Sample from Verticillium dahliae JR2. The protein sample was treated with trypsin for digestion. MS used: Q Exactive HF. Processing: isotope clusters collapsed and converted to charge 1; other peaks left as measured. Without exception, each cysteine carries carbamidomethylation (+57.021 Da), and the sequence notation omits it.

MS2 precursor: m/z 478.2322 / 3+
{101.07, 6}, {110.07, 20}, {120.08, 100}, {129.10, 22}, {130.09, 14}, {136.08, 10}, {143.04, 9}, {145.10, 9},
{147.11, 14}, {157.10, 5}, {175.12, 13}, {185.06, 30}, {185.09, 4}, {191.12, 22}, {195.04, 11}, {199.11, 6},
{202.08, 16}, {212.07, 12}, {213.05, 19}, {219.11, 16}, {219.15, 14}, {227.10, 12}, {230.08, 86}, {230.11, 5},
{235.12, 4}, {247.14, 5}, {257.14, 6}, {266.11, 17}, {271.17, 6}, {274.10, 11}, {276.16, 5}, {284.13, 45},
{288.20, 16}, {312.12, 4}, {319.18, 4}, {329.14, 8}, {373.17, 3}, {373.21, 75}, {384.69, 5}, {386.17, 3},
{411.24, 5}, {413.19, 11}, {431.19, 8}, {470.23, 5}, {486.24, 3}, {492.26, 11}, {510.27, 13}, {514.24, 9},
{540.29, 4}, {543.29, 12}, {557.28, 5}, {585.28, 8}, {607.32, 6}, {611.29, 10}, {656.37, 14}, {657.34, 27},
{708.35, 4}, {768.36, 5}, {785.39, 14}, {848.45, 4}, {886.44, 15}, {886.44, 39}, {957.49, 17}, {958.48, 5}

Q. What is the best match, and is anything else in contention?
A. DNVFATQFHPEK
How sure: 99%

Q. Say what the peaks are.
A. 101.07 is Q immonium | 110.07 is H immonium | 120.08 is F immonium | 129.10 is y1-H2O | 130.09 is y1-NH3 | 147.11 is y1 | 191.12 is int. FA-CO | 199.11 is int. PE-CO | 202.08 is a2 | 212.07 is b2-H2O | 213.05 is b2-NH3 | 219.11 is int. FA | 219.15 is int. VF-CO | 227.10 is int. PE | 230.08 is b2 | 230.11 is int. TQ | 235.12 is int. HP | 247.14 is int. VF | 276.16 is y2 | 312.12 is b3-NH3 | 329.14 is b3 | 373.21 is y3 | 384.69 is y6-NH3++ | 413.19 is int. QFH | 470.23 is y8-H2O++ | 492.26 is y4-H2O | 510.27 is y4 | 514.24 is int. TQFH | 657.34 is y5 | 768.36 is y6-NH3 | 785.39 is y6 | 886.44 is y7 | 957.49 is y8